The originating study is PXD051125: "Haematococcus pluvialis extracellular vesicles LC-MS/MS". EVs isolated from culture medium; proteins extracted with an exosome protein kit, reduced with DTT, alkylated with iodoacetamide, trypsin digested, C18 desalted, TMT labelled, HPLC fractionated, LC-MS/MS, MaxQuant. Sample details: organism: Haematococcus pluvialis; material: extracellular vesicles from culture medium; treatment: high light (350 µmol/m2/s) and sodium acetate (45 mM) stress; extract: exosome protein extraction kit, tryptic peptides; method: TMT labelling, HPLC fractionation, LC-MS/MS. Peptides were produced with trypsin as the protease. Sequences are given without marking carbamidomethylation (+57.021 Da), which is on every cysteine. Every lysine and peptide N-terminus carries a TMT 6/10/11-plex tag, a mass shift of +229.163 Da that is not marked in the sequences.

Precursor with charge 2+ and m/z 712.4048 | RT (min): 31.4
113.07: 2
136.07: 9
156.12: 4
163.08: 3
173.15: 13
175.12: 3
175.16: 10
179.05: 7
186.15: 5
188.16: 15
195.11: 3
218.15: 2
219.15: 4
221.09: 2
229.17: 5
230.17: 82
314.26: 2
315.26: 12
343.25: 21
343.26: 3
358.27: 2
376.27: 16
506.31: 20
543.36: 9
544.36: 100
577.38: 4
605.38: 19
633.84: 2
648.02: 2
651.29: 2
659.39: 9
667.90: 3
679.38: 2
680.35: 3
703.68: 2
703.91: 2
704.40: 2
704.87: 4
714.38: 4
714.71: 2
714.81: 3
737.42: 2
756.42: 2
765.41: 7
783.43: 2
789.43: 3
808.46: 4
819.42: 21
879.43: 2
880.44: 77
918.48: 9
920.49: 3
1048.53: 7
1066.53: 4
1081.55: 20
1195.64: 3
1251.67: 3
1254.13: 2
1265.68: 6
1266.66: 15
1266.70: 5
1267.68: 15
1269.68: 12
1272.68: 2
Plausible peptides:
- IYVCDPAK (prob. 0.99)
Modifications: only the fixed ones
Elemental formula: C59[13C]8H108N12[15N]2O17S
Monoisotopic mass: 1422.7947 Da
Cleavages seen: 6 of 7
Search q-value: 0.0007
Precursor neutral mass: 1422.795 Da
Residues the ladder does not order: P6-A7
Assignments:
113.07: 2 "unassigned"
136.07: 9 "imm. Y"
156.12: 4 "unassigned"
163.08: 3 "unassigned"
173.15: 13 "unassigned"
175.12: 3 "unassigned"
175.16: 10 "unassigned"
179.05: 7 "unassigned"
186.15: 5 "unassigned"
188.16: 15 "unassigned"
195.11: 3 "unassigned"
218.15: 2 "unassigned"
219.15: 4 "unassigned"
221.09: 2 "unassigned"
229.17: 5 "unassigned"
230.17: 82 "intact tag"
314.26: 2 "unassigned"
315.26: 12 "a1"
343.25: 21 "b1"
343.26: 3 "unassigned"
358.27: 2 "unassigned"
376.27: 16 "y1"
506.31: 20 "b2"
543.36: 9 "unassigned"
544.36: 100 "y3"
577.38: 4 "unassigned"
605.38: 19 "b3"
633.84: 2 "unassigned"
648.02: 2 "unassigned"
651.29: 2 "unassigned"
659.39: 9 "y4"
667.90: 3 "unassigned"
679.38: 2 "unassigned"
680.35: 3 "unassigned"
703.68: 2 "unassigned"
703.91: 2 "unassigned"
704.40: 2 "unassigned"
704.87: 4 "unassigned"
714.38: 4 "unassigned"
714.71: 2 "unassigned"
714.81: 3 "unassigned"
737.42: 2 "a4"
756.42: 2 "unassigned"
765.41: 7 "b4"
783.43: 2 "unassigned"
789.43: 3 "unassigned"
808.46: 4 "unassigned"
819.42: 21 "y5"
879.43: 2 "unassigned"
880.44: 77 "b5"
918.48: 9 "y6"
920.49: 3 "unassigned"
1048.53: 7 "b7"
1066.53: 4 "unassigned"
1081.55: 20 "y7"
1195.64: 3 "unassigned"
1251.67: 3 "unassigned"
1254.13: 2 "unassigned"
1265.68: 6 "unassigned"
1266.66: 15 "unassigned"
1266.70: 5 "unassigned"
1267.68: 15 "unassigned"
1269.68: 12 "unassigned"
1272.68: 2 "unassigned"